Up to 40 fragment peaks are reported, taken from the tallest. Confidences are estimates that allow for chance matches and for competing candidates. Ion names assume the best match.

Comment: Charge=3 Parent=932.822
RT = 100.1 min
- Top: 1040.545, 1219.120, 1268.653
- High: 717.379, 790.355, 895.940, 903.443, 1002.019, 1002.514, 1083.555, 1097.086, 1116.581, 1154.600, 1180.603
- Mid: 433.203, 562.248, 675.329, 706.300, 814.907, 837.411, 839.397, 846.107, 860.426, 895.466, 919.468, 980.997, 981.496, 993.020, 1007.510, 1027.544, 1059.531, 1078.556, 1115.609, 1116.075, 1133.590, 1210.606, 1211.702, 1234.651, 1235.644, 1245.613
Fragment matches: y9 1027.544, y18++ 1040.545, y19++ 1097.086, y20++ 1154.600, y21++ 1219.120, y22++ 1268.653, y22+++ 846.107, b6 717.379, y21-NH3++ 1210.606
Peptide candidates:
1. LFVEN[Deamidated]LPVEEIVEKEGSPLYIYSK - 90%
Formula: C131H202N26O41
Calculated mass: 2795.4521 Da
Matched intensity: 44%
Observed mass: 2795.444 Da

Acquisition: Cleavage enzyme: trypsin. The measurements used LTQ Orbitrap Velos as the mass spectrometer and CID for fragmentation.